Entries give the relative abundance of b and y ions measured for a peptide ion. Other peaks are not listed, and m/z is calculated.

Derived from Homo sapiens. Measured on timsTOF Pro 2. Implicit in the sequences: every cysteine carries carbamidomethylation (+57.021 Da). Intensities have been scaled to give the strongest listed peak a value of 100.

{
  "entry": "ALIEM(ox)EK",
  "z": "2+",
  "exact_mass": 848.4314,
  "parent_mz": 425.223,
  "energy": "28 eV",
  "masses": [423.191, 552.233, 574.291, 665.317, 778.401],
  "heights": [31, 70, 42, 100, 26],
  "assignment": ["y3", "y4", "b5", "y5", "y6"]
}

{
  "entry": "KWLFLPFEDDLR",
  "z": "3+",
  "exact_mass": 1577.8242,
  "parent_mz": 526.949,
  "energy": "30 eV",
  "masses": [288.203, 315.182, 393.239, 428.266, 446.214, 518.257, 575.334, 647.299, 688.418, 794.368, 891.421, 932.539],
  "heights": [59, 54, 67, 43, 50, 100, 57, 91, 80, 82, 88, 39],
  "assignment": ["y2", "b2", "b6(2+)", "b3", "y7(2+)", "y4", "b4", "y5", "b5", "y6", "y7", "b7"]
}

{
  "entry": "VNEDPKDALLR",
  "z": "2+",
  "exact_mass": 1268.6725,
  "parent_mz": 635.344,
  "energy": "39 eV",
  "masses": [288.203, 343.161, 458.188, 472.324, 587.351, 715.446, 798.363, 812.499, 927.526, 1056.568, 1170.611],
  "heights": [69, 100, 60, 26, 42, 41, 26, 58, 40, 58, 22],
  "assignment": ["y2", "b3", "b4", "y4", "y5", "y6", "b7", "y7", "y8", "y9", "y10"]
}

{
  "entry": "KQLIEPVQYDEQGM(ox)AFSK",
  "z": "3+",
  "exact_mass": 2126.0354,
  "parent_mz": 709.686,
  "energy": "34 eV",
  "masses": [234.145, 257.161, 355.216, 381.213, 404.750, 452.250, 457.208, 468.779, 483.329, 550.311, 596.253, 599.286, 607.824, 612.372, 656.307, 660.282, 672.346, 709.424, 736.375, 758.343, 764.886, 784.366, 808.493, 822.864, 838.403, 873.922, 879.406, 913.408, 936.551, 1028.435, 1099.615, 1191.499, 1214.642, 1319.557],
  "heights": [39, 33, 47, 33, 46, 38, 47, 35, 35, 42, 51, 50, 57, 100, 85, 43, 41, 37, 27, 31, 63, 31, 43, 23, 33, 42, 28, 26, 16, 46, 33, 28, 14, 24],
  "assignment": ["y2", "b2", "b6(2+)", "y3", "b7(2+)", "y4", "y8(2+)", "b8(2+)", "b4", "b9(2+)", "y10(2+)", "y5", "b10(2+)", "b5", "y6", "y11(2+)", "b11(2+)", "b6", "b12(2+)", "y13(2+)", "b13(2+)", "y7", "b7", "y14(2+)", "b14(2+)", "b15(2+)", "y15(2+)", "y8", "b8", "y9", "b9", "y10", "b10", "y11"]
}

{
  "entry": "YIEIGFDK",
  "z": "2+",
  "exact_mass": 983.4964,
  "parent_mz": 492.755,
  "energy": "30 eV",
  "masses": [262.140, 277.155, 409.208, 466.230, 519.281, 576.303, 579.314, 708.356, 723.371, 821.440],
  "heights": [10, 19, 39, 29, 24, 24, 33, 100, 37, 21],
  "assignment": ["y2", "b2", "y3", "y4", "b4", "b5", "y5", "y6", "b6", "y7"]
}